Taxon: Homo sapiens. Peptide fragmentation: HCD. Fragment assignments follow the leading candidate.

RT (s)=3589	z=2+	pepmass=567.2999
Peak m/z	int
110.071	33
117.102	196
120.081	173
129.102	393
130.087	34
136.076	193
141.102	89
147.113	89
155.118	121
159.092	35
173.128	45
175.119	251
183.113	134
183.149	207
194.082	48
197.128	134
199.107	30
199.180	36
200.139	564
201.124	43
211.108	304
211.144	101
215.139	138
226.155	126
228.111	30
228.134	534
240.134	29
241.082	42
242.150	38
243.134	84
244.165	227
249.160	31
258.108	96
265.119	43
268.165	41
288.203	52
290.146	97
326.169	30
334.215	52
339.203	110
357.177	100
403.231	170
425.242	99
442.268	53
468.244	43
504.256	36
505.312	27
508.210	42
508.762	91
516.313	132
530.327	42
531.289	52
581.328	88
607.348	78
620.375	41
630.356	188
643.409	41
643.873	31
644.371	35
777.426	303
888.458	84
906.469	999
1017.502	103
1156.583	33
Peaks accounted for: y7 (906.469), a2 (200.139), b2 (228.134), b2-NH3 (211.108), y6 (777.426), y1 (175.119), y5 (630.356), imm(F) (120.081), y3 (403.231), y4 (516.313), y8-NH3 (1017.502), b3 (357.177), y2 (290.146), QE internal (258.108), y8-H2O^2 (508.762), y7-H2O (888.458)
Match: VQEFNLIDR (0.99)
Modifications: none; Elemental formula: C50H80N14O16; Precursor error: -2.1 ppm; Backbone bonds with an ion: 7 of 8